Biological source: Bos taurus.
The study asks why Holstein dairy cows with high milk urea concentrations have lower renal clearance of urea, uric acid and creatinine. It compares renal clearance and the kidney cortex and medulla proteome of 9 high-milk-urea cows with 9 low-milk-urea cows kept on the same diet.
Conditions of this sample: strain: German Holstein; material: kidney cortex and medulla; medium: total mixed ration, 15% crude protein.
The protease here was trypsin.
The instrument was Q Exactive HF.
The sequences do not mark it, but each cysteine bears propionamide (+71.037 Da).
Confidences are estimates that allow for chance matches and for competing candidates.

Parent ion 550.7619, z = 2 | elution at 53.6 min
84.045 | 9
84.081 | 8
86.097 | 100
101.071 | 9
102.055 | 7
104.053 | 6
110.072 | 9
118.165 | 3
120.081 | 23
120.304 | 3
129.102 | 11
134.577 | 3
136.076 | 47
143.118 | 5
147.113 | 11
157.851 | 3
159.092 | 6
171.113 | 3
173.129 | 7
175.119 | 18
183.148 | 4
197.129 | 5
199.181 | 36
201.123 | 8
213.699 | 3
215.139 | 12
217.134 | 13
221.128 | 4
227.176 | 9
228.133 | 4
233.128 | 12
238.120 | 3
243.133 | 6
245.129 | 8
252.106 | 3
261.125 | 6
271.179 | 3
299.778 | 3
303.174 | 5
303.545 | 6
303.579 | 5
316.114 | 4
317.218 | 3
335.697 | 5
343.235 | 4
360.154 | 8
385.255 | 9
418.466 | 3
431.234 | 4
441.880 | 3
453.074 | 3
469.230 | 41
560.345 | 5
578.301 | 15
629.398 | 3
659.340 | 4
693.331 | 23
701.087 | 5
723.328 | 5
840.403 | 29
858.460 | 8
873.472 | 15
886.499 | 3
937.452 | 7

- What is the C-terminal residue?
  R = arginine.

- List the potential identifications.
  {"YPFDFQGAR": "almost certain, 99%"}

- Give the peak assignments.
  175.119 is y1, 303.174 is y3, 431.234 is y4, 578.301 is y5, 693.331 is y6, 840.403 is y7, 937.452 is y8, 469.230 is y8^2, 261.125 is b2, 233.128 is a2, 360.154 is PFD internal, 84.045 is Imm-Q-NH3, 101.071 is Imm-Q, 120.081 is Imm-F, 136.076 is Imm-Y

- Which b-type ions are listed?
  b2.